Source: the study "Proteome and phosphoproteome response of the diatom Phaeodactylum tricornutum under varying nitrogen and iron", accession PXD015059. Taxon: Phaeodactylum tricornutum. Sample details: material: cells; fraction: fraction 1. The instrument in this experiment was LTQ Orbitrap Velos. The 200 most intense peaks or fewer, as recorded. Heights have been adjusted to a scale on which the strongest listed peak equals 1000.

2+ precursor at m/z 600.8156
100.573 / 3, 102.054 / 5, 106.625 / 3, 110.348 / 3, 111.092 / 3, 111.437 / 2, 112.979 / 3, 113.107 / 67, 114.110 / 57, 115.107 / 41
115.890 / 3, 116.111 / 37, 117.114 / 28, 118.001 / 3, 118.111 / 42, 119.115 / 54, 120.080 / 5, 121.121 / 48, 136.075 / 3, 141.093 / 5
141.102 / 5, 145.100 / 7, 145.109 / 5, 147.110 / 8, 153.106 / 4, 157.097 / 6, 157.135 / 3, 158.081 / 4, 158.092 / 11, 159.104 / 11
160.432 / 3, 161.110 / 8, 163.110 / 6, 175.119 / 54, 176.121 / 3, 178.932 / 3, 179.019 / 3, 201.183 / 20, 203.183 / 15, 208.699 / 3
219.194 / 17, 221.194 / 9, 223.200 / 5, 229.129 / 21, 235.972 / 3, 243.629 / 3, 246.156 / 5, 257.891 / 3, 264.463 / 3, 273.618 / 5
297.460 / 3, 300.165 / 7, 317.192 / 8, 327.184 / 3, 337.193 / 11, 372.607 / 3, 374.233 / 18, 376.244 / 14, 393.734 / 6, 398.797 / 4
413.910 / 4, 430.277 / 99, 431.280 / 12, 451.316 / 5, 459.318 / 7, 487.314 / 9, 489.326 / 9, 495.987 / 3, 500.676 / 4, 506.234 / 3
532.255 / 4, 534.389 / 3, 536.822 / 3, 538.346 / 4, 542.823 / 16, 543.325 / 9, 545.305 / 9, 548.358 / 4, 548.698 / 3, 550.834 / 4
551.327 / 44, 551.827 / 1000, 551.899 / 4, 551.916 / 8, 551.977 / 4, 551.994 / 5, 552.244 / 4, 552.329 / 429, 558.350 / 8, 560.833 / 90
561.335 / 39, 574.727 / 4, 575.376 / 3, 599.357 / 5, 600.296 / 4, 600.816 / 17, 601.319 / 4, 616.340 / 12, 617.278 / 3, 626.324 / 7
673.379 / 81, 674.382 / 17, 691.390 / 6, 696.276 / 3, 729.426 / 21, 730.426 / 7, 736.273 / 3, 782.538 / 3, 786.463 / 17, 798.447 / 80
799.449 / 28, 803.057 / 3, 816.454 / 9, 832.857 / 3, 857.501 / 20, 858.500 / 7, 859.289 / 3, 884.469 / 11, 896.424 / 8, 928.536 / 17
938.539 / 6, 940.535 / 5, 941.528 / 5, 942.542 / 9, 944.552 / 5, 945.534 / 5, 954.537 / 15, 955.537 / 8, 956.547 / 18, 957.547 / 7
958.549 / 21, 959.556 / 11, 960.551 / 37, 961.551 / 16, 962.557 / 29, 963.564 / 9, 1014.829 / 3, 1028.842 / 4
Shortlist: {"(itraq8)-S(ph)LADLAAR": "confident"}
Error: -4.3 ppm
Share of listed intensity explained: 57%
Measured neutral mass: 1199.617 Da
Stretches of unproven order: none
Fragment annotation:
551.827: p-H3PO4++
430.277: y4+
673.379: b4-H3PO4+
113.107: reporter
114.110: reporter
119.115: reporter
175.119: y1+
121.121: reporter
118.111: reporter
115.107: reporter
116.111: reporter
117.114: reporter
229.129: y2-NH3+
729.426: y7+
857.501: b6-H3PO4+
786.463: b5-H3PO4+
928.536: b7-H3PO4+
600.816: p++
674.382: b4-H3PO4+ isotope
431.280: y4+ isotope
616.340: y6+
158.092: y1-NH3+
545.305: y5+
487.314: b2-H3PO4+
317.192: y3+
558.350: b3-H3PO4+
300.165: y3-NH3+
858.500: b6-H3PO4+ isotope
730.426: y7+ isotope
246.156: y2+
601.319: p++ isotope
176.121: y1+ isotope